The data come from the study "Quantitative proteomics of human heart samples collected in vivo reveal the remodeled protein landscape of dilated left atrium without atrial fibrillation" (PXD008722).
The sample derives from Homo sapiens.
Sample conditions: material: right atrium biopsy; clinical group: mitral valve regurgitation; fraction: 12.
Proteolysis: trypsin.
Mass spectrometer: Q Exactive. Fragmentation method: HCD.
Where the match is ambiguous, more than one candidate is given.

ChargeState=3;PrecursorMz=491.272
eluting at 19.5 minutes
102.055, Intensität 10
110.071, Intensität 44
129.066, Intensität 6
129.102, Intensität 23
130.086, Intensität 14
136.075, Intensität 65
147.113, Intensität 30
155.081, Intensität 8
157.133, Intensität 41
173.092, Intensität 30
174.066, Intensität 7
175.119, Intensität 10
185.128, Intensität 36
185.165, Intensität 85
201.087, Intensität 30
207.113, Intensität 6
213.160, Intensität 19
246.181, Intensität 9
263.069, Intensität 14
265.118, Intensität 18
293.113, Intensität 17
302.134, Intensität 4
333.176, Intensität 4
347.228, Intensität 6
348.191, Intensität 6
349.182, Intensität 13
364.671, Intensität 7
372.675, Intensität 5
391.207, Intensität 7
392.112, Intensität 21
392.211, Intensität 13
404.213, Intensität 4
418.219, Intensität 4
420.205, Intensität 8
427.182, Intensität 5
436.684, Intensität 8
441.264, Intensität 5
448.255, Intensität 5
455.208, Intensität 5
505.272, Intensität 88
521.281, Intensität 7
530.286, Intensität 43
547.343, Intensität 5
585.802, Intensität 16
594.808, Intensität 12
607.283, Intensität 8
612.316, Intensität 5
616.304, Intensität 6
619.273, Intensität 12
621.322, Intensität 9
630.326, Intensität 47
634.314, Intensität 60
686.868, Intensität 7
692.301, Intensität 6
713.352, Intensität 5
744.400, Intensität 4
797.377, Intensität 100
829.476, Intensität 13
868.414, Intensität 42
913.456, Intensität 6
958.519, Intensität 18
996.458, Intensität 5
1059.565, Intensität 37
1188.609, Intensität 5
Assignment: VIAETEN[-17.0265]GKTVTVK, 70%
Measured neutral mass: 1470.794 Da
Ion assignments: 102.055 -> imm(E), 129.102 -> y1-H2O, 130.086 -> y1-NH3, 147.113 -> y1, 185.165 -> a2, 213.160 -> b2, 246.181 -> y2, 302.134 -> int AET, 347.228 -> y3, 521.281 -> y10-H2O 2+, 530.286 -> y10 2+, 547.343 -> y5, 585.802 -> y11-H2O 2+, 594.808 -> y11 2+, 621.322 -> y12-H2O 2+, 630.326 -> y12 2+, 686.868 -> y13 2+, 829.476 -> y8, 958.519 -> y9, 1059.565 -> y10, 1188.609 -> y11